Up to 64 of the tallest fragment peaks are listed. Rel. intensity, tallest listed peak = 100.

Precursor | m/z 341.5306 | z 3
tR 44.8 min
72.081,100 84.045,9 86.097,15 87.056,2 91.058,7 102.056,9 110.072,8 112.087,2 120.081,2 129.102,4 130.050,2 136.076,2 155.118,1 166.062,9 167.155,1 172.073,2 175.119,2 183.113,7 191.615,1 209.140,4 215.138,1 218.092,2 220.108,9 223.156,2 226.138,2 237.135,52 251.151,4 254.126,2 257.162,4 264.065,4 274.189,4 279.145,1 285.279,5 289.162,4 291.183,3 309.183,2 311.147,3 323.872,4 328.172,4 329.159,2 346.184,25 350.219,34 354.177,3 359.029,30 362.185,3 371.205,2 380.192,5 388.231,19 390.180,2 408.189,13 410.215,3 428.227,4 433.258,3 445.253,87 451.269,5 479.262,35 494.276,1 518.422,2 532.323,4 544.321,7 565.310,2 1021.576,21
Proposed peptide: VHIEVGNRV, 99%
Modifications: none
Chemical formula: C44H75N15O13
Calculated mass: 1021.5669 Da
Precursor mass error: +3.0 ppm
Share of listed intensity explained: 69%
Protein: TATA-binding protein-associated factor 172 (BTAF1, O14981)
Residues: 788-796
Species: Homo sapiens
Neutral mass: 1021.570 Da
Order taken from the database: V1-H2, R8-V9
Peak labels: y2 +RV (274.19), y3 +N (388.23), y4 +G (445.25), y5 +V (544.32), b2 +VH (237.14), b3 +I (350.22), b4 +E (479.26), y2-NH3 (257.16), y3-NH3 (371.21), y4-NH3 (428.23), a2 (209.14), a4 (451.27), GN internal (172.07), HI-CO internal (223.16), HI internal (251.15), GNR internal (328.17), HIE-H2O internal (362.19), HIE internal (380.19), immonium V (72.08), immonium E-H2O (84.05), immonium L/I (86.10), immonium N (87.06), immonium E (102.06), immonium H (110.07), immonium R-NH3 (112.09)

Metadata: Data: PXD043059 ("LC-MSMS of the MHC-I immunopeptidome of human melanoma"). Derived from Homo sapiens. Sample details: extract: MHC class I immunoprecipitated peptides. The workflow contained no protease digestion step. The instrument was orbitrap.